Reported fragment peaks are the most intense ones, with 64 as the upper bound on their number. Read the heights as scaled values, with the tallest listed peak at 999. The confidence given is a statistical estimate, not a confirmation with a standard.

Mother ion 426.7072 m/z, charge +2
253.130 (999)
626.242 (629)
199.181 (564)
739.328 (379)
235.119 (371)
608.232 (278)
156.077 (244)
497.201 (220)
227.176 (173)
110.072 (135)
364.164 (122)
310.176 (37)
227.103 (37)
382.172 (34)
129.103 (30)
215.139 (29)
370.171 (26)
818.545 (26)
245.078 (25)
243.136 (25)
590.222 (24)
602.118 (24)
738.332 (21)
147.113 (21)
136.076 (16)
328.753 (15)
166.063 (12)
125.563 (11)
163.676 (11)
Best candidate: ILEDEPH
Posterior probability: 99%
Other candidates: none found
PTMs: none
Chemical formula: C37H57N9O14
Theoretical neutral mass: 851.4025 Da
Bonds covered: 6 of 6
Source protein: AT-rich interactive domain-containing protein 1A (ARID1A, O14497)
Position in protein: 1954-1960
Observed mass: 851.400 Da
Order not fixed by the main ion series: none
Fragment assignments: 110.07 -> imm. H, 156.08 -> y1, 199.18 -> a2, 215.14 -> internal-LE-CO, 227.10 -> internal-EP, 227.18 -> b2, 235.12 -> y2-H2O, 243.14 -> internal-LE, 245.08 -> internal-ED, 253.13 -> y2, 364.16 -> y3-H2O, 370.17 -> y6^2, 382.17 -> y3, 497.20 -> y4, 608.23 -> y5-H2O, 626.24 -> y5, 739.33 -> y6

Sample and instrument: Biological source: Homo sapiens. MS2 fragmentation method: HCD.